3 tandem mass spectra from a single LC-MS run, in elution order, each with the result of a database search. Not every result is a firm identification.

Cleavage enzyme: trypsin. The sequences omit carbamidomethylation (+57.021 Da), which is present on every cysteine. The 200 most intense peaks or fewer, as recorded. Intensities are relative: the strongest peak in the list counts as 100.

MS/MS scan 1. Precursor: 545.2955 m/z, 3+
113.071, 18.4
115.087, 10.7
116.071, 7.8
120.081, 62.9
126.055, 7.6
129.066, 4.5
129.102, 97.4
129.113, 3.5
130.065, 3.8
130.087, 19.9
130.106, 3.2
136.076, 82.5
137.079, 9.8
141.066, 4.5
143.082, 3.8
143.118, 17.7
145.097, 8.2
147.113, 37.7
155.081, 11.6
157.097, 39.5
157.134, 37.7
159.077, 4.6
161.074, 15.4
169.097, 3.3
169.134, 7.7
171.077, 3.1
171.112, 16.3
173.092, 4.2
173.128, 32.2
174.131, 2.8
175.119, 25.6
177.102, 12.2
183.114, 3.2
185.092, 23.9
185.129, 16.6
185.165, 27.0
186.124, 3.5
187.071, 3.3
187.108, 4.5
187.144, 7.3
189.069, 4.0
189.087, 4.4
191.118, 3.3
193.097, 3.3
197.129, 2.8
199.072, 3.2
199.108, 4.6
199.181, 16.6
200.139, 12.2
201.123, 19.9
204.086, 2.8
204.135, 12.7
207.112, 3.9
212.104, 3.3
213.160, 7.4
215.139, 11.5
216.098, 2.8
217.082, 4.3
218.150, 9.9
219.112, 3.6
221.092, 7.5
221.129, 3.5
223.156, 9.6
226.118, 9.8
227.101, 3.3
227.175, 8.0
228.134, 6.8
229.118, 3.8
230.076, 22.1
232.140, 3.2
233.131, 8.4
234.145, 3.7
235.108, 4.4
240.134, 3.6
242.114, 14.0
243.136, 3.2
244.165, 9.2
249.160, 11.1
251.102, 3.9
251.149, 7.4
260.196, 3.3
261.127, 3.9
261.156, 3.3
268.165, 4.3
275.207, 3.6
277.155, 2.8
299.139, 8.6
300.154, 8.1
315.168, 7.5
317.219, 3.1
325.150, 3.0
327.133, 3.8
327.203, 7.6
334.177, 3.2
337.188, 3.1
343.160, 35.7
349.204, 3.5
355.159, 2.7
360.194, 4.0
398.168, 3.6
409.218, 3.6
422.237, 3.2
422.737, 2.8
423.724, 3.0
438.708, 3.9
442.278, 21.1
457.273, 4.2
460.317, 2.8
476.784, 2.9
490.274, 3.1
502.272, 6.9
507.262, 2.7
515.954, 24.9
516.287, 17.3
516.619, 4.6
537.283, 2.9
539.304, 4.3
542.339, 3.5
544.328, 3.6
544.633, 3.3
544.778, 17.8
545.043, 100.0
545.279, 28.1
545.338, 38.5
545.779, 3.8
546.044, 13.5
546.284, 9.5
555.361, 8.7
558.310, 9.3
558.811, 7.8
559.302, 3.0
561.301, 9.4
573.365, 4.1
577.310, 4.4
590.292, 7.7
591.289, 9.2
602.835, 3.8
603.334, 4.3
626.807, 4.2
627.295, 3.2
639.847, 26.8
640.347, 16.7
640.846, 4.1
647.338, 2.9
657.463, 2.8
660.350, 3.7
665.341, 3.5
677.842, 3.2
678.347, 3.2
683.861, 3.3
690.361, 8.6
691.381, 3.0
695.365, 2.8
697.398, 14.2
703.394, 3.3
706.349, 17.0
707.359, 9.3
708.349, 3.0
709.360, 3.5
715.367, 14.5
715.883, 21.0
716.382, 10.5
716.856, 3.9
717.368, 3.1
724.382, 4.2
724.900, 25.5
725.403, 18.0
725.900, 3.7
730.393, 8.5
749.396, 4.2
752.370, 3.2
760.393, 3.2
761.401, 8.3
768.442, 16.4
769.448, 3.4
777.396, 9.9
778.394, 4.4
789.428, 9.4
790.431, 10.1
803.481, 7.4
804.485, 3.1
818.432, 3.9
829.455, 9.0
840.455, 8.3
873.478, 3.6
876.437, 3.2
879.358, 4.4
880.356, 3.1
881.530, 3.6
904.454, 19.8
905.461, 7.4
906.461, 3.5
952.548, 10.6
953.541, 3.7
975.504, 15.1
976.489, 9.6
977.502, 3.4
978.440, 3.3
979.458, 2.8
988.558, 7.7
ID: SPGIYYAIAHDKLGK selected as M+1
Probability correct: 0.50
Competing matches: SPGIYYAIAHDKIGK selected as M+1 - 0.50
Ions assigned, assuming the first: 129.10 -> y1-H2O, 130.09 -> y1-NH3, 136.08 -> immonium Y, 137.08 -> immonium Y iso1, 147.11 -> y1, 157.10 -> a2, 185.09 -> b2, 186.12 -> y2-H2O, 187.11 -> y2-NH3, 204.14 -> y2, 242.11 -> b3, 268.17 -> int PGI, 317.22 -> y3, 334.18 -> int GIY, 337.19 -> b4-H2O, 349.20 -> y6++, 398.17 -> int YYA, 476.78 -> y9++, 515.95 -> y14+++, 516.29 -> y14+++ iso1, 516.62 -> y14+++ iso2, 558.31 -> y10++, 558.81 -> y10++ iso1, 639.85 -> y11++, 640.35 -> y11++ iso1, 640.85 -> y11++ iso2, 697.40 -> y6, 715.88 -> y13-H2O++, 716.38 -> y13-H2O++ iso1, 724.90 -> y13++, 725.40 -> y13++ iso1, 725.90 -> y13++ iso2, 752.37 -> b7, 768.44 -> y7, 769.45 -> y7 iso1, 881.53 -> y8, 952.55 -> y9

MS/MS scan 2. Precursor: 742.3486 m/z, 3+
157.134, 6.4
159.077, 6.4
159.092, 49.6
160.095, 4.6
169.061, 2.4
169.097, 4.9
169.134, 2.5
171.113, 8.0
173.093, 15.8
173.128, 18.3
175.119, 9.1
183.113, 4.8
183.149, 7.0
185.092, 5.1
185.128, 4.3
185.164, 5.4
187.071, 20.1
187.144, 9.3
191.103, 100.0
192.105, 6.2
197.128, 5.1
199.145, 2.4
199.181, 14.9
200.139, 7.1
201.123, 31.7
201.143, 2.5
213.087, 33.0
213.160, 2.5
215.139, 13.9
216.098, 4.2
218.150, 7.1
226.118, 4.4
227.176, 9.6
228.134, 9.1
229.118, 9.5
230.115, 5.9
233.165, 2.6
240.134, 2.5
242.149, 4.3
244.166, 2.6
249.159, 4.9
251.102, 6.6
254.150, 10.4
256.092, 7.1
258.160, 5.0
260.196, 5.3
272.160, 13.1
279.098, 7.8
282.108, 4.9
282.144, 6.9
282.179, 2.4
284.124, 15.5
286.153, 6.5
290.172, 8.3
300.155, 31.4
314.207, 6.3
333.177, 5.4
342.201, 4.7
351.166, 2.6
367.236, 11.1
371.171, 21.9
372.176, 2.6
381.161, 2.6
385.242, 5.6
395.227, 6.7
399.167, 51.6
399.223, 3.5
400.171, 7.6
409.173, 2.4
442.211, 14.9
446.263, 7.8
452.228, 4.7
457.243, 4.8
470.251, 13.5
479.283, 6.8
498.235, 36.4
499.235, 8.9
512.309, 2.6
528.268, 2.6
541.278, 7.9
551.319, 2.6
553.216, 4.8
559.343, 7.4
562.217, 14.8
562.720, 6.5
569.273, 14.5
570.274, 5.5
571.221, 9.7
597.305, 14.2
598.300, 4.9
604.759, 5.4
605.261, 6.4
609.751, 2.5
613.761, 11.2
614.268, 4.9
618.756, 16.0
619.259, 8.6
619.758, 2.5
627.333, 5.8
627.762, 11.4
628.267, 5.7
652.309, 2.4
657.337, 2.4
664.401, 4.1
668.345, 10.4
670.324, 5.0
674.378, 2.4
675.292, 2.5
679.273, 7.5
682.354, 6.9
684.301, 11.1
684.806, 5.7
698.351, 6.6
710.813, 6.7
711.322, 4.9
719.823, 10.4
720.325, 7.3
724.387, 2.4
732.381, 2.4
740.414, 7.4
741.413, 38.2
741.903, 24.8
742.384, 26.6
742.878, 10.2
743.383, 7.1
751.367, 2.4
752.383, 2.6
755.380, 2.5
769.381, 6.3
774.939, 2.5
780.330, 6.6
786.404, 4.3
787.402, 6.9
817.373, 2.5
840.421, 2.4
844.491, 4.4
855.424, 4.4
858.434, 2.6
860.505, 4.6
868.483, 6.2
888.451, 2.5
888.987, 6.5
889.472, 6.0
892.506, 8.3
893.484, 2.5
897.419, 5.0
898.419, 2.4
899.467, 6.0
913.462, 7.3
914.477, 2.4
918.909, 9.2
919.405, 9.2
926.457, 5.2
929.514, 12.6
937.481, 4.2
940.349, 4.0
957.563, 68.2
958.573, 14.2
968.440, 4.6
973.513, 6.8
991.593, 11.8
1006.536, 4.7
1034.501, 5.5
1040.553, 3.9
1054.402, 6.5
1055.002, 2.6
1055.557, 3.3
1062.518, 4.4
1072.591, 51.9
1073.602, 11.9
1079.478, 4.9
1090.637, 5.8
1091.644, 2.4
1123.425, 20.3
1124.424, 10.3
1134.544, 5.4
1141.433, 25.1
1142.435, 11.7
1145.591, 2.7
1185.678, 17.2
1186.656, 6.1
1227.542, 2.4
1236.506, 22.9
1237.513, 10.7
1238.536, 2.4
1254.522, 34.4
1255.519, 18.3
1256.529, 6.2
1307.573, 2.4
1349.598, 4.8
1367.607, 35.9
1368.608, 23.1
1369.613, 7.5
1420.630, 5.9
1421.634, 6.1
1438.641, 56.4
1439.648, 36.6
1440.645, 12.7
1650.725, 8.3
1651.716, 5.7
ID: SGSFYHTCGGSLIAPDWVVTA
Probability correct: 0.99
Ions assigned: 159.09 -> immonium W, 160.10 -> immonium W iso1, 173.09 -> y2-H2O, 191.10 -> y2, 192.11 -> y2 iso1, 272.16 -> y3-H2O, 282.18 -> int IAP, 284.12 -> int APD, 290.17 -> y3, 314.21 -> int SLI, 385.24 -> int SLIA, 399.17 -> int PDW, 400.17 -> int PDW iso1, 498.24 -> int PDWV, 499.24 -> int PDWV iso1, 562.22 -> b11-H2O++, 562.72 -> b11-H2O++ iso1, 571.22 -> b11++, 597.31 -> int PDWVV, 618.76 -> b12-H2O++, 619.26 -> b12-H2O++ iso1, 619.76 -> b12-H2O++ iso2, 627.76 -> b12++, 628.27 -> b12++ iso1, 675.29 -> b13-H2O++, 679.27 -> b6, 684.30 -> b13++, 684.81 -> b13++ iso1, 698.35 -> int PDWVVT, 710.81 -> b14-H2O++, 719.82 -> b14++, 720.33 -> b14++ iso1, 769.38 -> y7-H2O, 780.33 -> b7, 787.40 -> y7, 840.42 -> y8-H2O, 858.43 -> y8, 918.91 -> b17++, 919.41 -> b17++ iso1, 940.35 -> b8, 968.44 -> b18++, 1054.40 -> b10, 1123.43 -> b11-H2O, 1124.42 -> b11-H2O iso1, 1141.43 -> b11, 1142.44 -> b11 iso1, 1236.51 -> b12-H2O, 1237.51 -> b12-H2O iso1, 1254.52 -> b12, 1255.52 -> b12 iso1, 1256.53 -> b12 iso2, 1349.60 -> b13-H2O, 1367.61 -> b13, 1368.61 -> b13 iso1, 1369.61 -> b13 iso2, 1420.63 -> b14-H2O, 1421.63 -> b14-H2O iso1, 1438.64 -> b14, 1439.65 -> b14 iso1, 1440.65 -> b14 iso2, 1650.73 -> b16, 1651.72 -> b16 iso1

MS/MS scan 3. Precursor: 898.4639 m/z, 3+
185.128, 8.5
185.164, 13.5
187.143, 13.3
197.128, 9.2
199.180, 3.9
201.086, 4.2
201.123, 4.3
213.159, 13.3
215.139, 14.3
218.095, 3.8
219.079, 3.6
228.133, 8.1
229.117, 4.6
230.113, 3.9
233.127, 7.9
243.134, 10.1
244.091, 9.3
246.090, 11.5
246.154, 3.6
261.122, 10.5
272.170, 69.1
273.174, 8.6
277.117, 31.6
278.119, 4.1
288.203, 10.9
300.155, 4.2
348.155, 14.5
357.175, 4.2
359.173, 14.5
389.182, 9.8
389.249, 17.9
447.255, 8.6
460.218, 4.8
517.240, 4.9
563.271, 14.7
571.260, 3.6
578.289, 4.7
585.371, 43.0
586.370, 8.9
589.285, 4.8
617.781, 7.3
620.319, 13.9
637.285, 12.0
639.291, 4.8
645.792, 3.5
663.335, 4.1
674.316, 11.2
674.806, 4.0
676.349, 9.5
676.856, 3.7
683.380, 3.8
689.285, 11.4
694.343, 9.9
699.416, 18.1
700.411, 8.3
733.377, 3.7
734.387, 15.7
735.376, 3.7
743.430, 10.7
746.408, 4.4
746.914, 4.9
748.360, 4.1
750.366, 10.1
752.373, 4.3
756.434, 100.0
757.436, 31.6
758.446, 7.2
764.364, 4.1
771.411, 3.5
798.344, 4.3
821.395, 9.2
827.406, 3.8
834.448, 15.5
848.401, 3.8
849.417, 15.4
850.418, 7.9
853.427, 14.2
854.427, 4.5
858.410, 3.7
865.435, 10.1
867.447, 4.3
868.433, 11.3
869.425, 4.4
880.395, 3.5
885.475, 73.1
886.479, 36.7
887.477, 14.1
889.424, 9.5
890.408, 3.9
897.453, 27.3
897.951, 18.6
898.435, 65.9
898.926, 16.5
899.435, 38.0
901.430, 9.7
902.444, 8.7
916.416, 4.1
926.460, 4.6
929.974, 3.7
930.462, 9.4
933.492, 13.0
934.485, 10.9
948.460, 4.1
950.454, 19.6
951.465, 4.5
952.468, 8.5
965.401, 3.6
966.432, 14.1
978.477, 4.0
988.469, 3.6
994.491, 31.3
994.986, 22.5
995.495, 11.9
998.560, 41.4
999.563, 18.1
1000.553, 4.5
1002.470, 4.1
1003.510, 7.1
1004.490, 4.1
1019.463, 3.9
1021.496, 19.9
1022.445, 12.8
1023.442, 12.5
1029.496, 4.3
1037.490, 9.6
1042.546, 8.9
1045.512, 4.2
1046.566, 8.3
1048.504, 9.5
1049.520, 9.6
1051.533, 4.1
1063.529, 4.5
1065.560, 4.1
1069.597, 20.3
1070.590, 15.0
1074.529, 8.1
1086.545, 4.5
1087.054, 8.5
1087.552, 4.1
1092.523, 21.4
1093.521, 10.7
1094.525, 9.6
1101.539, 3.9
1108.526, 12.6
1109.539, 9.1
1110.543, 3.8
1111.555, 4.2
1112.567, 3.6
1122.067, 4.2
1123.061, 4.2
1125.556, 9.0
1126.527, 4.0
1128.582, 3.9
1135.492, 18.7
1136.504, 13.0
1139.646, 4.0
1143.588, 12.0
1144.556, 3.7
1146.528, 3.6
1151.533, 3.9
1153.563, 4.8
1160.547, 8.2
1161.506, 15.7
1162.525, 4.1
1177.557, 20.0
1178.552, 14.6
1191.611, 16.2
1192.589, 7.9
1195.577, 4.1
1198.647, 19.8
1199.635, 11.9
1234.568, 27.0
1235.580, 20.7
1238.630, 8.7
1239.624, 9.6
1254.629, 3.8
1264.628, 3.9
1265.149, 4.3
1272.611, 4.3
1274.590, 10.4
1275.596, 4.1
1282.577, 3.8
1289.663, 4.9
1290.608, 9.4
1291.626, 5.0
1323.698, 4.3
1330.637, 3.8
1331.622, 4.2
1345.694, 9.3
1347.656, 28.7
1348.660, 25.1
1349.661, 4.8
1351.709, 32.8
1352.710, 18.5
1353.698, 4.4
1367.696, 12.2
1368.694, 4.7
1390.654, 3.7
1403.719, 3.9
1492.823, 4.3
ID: VLPYQQGDFEGLFEALEGNPVTIR selected as M+1
Probability correct: 0.99
Ions assigned: 185.16 -> a2, 213.16 -> b2, 288.20 -> y2, 300.16 -> int EGL, 348.16 -> int FEA, 389.18 -> int PYQ, 389.25 -> y3, 517.24 -> int PYQQ, 585.37 -> y5, 586.37 -> y5 iso1, 689.29 -> int PYQQGD, 699.42 -> y6, 756.43 -> y7, 757.44 -> y7 iso1, 758.45 -> y7 iso2, 827.41 -> y22+++, 885.48 -> y8, 886.48 -> y8 iso1, 887.48 -> y8 iso2, 901.43 -> b8, 998.56 -> y9, 999.56 -> y9 iso1, 1048.50 -> b9, 1069.60 -> y10, 1101.54 -> y20-H2O++, 1177.56 -> b10, 1178.55 -> b10 iso1, 1198.65 -> y11, 1234.57 -> b11, 1235.58 -> b11 iso1, 1330.64 -> b12-NH3, 1345.69 -> y12, 1347.66 -> b12, 1348.66 -> b12 iso1, 1349.66 -> b12 iso2